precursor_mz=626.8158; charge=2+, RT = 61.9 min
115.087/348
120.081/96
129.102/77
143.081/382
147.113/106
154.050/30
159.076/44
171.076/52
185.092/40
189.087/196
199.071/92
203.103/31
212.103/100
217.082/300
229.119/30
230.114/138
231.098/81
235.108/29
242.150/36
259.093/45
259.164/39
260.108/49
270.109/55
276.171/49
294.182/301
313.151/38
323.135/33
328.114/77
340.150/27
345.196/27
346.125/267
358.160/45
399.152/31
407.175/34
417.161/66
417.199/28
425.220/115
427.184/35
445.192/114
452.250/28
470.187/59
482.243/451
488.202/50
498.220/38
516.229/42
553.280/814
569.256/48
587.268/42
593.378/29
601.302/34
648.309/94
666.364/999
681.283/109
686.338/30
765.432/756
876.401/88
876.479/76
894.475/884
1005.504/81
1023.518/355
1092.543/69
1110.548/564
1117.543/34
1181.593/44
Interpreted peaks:
147.113 y_1
294.182 y_2
425.220 y_3
482.243 y_4
553.280 y_5
666.364 y_6
765.432 y_7
894.475 y_8
1023.518 y_9
1110.548 y_10
1181.593 y_11
143.081 b_2
230.114 b_3
488.202 b_5
587.268 b_6
129.102 y_1-H2O
276.171 y_2-H2O
1005.504 y_9-H2O
1092.543 y_10-H2O
212.103 b_3-H2O
470.187 b_5-H2O
569.256 b_6-H2O
115.087 a_2
159.076 internal AS
189.087 internal SE-CO
199.071 internal SE-H2O
217.082 internal SE
229.119 internal EV
231.098 internal EE-CO
242.150 internal IAG
259.093 internal EE
260.108 internal AGM
328.114 internal SEE-H2O
340.150 internal EEV-H2O
346.125 internal SEE
358.160 internal EEV
407.175 internal AGMF
417.161 internal ASEE
445.192 internal SEEV
120.081 Imm-F
Call: AASEEVIAGMFK (prob. 99%)
Molecular formula: C55H89N13O18S; Share of listed intensity explained: 89%; Bond coverage: 11 of 11; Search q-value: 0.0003; Precursor neutral mass: 1251.617 Da; Residues whose order the peaks leave open: none

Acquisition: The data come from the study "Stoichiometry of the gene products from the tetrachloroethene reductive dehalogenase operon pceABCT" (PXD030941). Protein digestion was performed with trypsin. Analysis was carried out on Orbitrap Exploris 480.